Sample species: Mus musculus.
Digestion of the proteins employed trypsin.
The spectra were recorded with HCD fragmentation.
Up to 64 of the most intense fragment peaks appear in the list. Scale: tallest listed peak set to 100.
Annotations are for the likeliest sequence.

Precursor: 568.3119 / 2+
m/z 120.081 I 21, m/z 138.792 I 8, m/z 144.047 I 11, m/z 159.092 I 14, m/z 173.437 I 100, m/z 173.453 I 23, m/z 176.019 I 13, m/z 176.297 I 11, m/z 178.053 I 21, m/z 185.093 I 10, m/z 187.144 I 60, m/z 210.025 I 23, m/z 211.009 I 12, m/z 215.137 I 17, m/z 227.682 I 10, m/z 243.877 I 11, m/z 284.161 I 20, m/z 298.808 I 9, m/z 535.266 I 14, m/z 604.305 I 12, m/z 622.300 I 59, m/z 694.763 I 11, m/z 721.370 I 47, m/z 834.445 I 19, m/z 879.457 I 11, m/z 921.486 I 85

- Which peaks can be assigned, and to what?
  921.486 y8 | 187.144 a2 | 622.300 y5 | 721.370 y6 | 284.161 b3-H2O | 834.445 y7 | 215.137 b2 | 535.266 y4

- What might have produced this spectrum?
  TLSLVSSLC[Carbamidomethyl]R
Reliability: 0.99